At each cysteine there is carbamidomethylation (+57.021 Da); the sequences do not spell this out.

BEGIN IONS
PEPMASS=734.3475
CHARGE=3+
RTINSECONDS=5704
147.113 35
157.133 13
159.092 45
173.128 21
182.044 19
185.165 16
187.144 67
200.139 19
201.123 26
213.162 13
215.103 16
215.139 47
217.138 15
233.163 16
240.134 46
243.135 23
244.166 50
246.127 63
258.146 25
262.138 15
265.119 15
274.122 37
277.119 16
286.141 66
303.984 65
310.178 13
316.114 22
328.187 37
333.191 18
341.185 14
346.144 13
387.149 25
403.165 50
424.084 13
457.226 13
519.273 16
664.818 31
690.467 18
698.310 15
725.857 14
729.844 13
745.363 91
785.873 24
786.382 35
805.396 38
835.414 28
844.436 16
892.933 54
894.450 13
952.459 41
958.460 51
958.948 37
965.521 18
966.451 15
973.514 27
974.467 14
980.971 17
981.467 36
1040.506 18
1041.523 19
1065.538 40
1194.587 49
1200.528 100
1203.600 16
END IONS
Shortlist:
#1 GDIMDVIEKPENDPEWWK | very high
Molecular formula: C99H145N23O32S
Calculated mass: 2200.0147 Da
Precursor error: +2.7 ppm
Bonds covered: 10 of 17
From protein: Cytoplasmic protein (NCK1, Q1LZB2)
Residues: 214-231
Neutral mass: 2200.021 Da
Order not fixed by the main ion series: G1-I3, I7-E8, P10-D13, P14-E15
Ion assignments: 1200.528 -> y9; 745.363 -> y5; 286.141 -> b3; 892.933 -> y14++; 958.460 -> y15++; 159.092 -> imm(W); 328.187 -> int. DVI; 147.113 -> y1; 664.818 -> y10++; 835.414 -> y13++; 258.146 -> a3; 785.873 -> y12++; 333.191 -> y2; 519.273 -> y3; 346.144 -> int. MDV; 457.226 -> int. DVIE
Probable second peptide in the scan: CLELFTELAEDK, charge 2, m/z 734.36; its peaks: 262.138 -> y2; 274.122 -> b2; 403.165 -> b3; 805.396 -> y7; 952.459 -> y8; 1194.587 -> y10

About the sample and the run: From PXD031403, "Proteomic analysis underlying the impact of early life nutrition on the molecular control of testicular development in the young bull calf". The sample was obtained from Bos taurus. Experimental condition: material: testes parenchyma. Peptides were produced with trypsin as the protease. Instrument used: Q Exactive. Fragmentation used: HCD.